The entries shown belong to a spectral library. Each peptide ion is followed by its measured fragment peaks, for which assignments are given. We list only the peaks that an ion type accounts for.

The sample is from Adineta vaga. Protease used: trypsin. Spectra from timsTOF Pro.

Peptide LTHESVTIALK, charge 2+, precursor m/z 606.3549
[260.198, 134] = y2
[331.235, 125] = y3
[352.199, 174] = b3
[481.241, 291] = b4
[499.290, 999] = y9^2
[549.814, 442] = y10^2
[597.353, 101] = parent-H2O^2
[639.345, 86] = a6
[644.437, 101] = y6
[649.327, 198] = b6-H2O
[667.344, 89] = b6
[731.467, 354] = y7
[750.382, 285] = b7-H2O
[768.386, 278] = b7
[860.506, 536] = y8
[863.462, 119] = b8-H2O
[881.475, 174] = b8
[952.507, 209] = b9
[997.569, 110] = y9
ID confidence: secure, 99%

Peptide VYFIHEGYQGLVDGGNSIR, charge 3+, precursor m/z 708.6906
[263.140, 44] = b2
[267.109, 33] = int(HE)
[546.301, 50] = y5
[549.289, 29] = y11-H2O^2
[569.266, 34] = b9^2
[597.781, 31] = b10^2
[603.323, 489] = y6
[700.342, 41] = y7-H2O
[701.321, 28] = y7-NH3
[718.347, 999] = y7
[801.390, 30] = y15^2
[817.415, 572] = y8
[828.401, 30] = b7-H2O
[846.411, 55] = b7
[910.411, 36] = b17-NH3^2
[930.496, 86] = y9
[931.463, 72] = y17^2
[987.520, 178] = y10
[1009.479, 111] = b8
[1115.585, 28] = y11
[1177.538, 30] = b10-NH3
[1194.557, 75] = b10
ID confidence: secure, 99%

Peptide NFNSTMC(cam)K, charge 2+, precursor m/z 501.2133
[307.145, 155] = y2
[438.186, 123] = y3
[539.232, 189] = y4
[626.265, 417] = y5
[722.293, 57] = y6-H2O
[723.285, 199] = y6-NH3
[740.307, 999] = y6
[887.376, 69] = y7
ID confidence: secure, 99%